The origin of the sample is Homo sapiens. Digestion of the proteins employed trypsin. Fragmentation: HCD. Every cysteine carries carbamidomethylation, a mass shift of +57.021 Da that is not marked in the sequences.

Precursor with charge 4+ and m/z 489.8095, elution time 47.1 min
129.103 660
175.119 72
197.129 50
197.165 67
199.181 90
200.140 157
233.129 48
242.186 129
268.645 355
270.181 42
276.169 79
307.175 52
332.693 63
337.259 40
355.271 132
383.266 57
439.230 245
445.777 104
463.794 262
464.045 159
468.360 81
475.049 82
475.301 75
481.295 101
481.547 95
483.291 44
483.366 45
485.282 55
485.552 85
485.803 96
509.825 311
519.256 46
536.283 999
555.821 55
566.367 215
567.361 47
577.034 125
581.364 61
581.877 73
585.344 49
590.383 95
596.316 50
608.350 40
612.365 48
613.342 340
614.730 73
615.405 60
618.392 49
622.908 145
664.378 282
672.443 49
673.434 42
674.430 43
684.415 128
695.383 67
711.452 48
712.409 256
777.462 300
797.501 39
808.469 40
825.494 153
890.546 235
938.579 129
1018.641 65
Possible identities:
- NIRTQVLIKLIKPYTR: 99%
Mods: none
Chemical formula: C90H158N26O22
Monoisotopic mass: 1955.2044 Da
Error: +2.3 ppm
Explained intensity: 70%
Bonds covered: 14 of 15
Order not shown by the fragments: R3-T4
Assignments:
175.119,y1
200.140,a2
242.186,int. IK
268.645,y4²⁺
276.169,y2
307.175,b5²⁺
332.693,y5²⁺
355.271,int. LIK
439.230,y3
445.777,y7²⁺
483.366,int. KLIK
485.282,b4
485.552,prec-NH3⁴⁺
485.803,prec-NH3⁴⁺ 13C
509.825,y8²⁺
519.256,y4-NH3
536.283,y4
566.367,y9²⁺
577.034,y14³⁺
585.344,a5
590.383,b10²⁺
596.316,b5-NH3
613.342,b5
614.730,y15³⁺
622.908,y10²⁺
664.378,y5
672.443,y11²⁺
684.415,a6
695.383,b6-NH3
712.409,b6
777.462,y6
797.501,a7
808.469,b7-NH3
825.494,b7
890.546,y7
938.579,b8
1018.641,y8